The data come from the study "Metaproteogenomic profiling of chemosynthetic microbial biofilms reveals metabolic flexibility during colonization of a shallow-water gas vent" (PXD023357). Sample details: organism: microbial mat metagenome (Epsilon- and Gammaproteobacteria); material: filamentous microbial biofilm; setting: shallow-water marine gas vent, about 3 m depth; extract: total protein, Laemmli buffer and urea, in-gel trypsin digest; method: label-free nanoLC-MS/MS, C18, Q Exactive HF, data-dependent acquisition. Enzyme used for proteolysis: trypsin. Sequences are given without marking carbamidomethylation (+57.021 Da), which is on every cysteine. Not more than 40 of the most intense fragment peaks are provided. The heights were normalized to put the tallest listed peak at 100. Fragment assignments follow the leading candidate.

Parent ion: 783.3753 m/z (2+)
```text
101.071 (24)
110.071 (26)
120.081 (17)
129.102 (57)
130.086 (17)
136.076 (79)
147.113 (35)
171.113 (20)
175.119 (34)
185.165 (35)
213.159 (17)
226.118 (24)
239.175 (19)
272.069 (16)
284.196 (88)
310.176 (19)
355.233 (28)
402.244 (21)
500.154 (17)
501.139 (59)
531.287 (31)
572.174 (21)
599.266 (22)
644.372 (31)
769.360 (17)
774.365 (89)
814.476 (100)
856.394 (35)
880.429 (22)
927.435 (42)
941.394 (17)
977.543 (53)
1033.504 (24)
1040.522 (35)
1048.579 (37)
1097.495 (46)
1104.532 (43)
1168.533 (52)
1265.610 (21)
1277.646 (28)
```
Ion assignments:
  175.119 y1
  402.244 y3
  531.287 y4
  644.372 y5
  814.476 y7
  977.543 y8
  1048.579 y9
  1277.646 y11
  272.069 b2-NH3
  500.154 b4-H2O
  501.139 b4-NH3
  572.174 b5-NH3
  101.071 a1
  774.365 prec-H2O²⁺
  171.113 int(GL)
  284.196 int(GLI)
  136.076 Imm-Y
Best hit: QCNDAYGLIEINR (near certain, 99%)
Elemental formula: C65H104N20O23S
Intensity explained: 53%
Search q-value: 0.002
Measured neutral mass: 1564.736 Da
Residues the ladder does not order: Q1-C2, N3-D4, G7-L8, I11-N12